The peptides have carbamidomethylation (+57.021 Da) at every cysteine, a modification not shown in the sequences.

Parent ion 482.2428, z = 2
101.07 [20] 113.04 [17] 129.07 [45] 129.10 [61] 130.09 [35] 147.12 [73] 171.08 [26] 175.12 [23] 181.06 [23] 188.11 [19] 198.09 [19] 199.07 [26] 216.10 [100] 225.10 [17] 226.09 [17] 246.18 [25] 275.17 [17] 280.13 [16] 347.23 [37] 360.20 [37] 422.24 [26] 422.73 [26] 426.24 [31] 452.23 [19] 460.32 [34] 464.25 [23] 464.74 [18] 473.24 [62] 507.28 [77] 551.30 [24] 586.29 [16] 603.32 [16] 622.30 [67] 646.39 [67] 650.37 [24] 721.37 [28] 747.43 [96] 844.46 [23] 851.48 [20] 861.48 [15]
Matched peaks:
y1 +R 175.12
y3 +GQ 360.20
y4 +F 507.28
y5 +D 622.30
y6 +V 721.37
b2-H2O 225.10
b2-NH3 226.09
a1 101.07
precursor-H2O^2 473.24
Match: QNVDFGQR 0.99
Chemical formula: C40H62N14O14 | Monoisotopic mass: 962.4570 Da | Bond coverage: 5 of 7 | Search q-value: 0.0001 | Organism: Brochothrix thermosphacta
Probable second peptide in the scan: TNTGELTVK/2 at m/z 481.77, with y1 147.12, b2 216.10, y2 246.18, y3 347.23, y4 460.32, y6 646.39, y7 747.43, y8 861.48

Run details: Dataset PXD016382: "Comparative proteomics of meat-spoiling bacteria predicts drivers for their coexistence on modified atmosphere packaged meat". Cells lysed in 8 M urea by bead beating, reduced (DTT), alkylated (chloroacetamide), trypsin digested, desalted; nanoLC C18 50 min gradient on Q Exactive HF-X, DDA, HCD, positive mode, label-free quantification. Recorded for this sample: material: bacterial cells; medium: meat simulation medium; time: exponential growth phase. The protease used was trypsin. The instrument was Q Exactive HF-X, and the fragmentation method was HCD.